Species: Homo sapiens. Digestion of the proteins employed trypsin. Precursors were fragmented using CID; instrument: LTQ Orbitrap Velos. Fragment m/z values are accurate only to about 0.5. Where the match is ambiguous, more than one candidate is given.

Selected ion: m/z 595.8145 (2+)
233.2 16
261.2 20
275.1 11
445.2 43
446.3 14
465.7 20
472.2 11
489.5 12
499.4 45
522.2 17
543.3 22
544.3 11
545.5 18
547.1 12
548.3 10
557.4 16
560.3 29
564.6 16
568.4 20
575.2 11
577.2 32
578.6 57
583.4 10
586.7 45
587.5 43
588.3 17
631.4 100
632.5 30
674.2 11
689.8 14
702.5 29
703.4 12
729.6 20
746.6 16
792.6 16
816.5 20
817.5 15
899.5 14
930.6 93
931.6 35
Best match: FLNNAWGIQK
P(correct): 99%
Alternative assignments: none
Modified residues: none
Formula: C56H83N15O14
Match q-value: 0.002
Protein's organism: Homo sapiens
Termini: one end was not made by the enzyme
Annotated peaks:
| m/z | ion |
|---|---|
| 275.1 | y2 |
| 445.2 | y4 |
| 631.4 | y5 |
| 702.5 | y6 |
| 816.5 | y7 |
| 930.6 | y8 |
| 261.2 | b2 |
| 489.5 | b4 |
| 560.3 | b5 |
| 746.6 | b6 |
| 472.2 | b4-NH3 |
| 543.3 | b5-NH3 |
| 899.5 | b8-NH3 |
| 233.2 | a2 |
| 586.7 | parent-H2O^2 |
| 446.3 | y4+i |
| 632.5 | y5+i |
| 703.4 | y6+i |
| 931.6 | y8+i |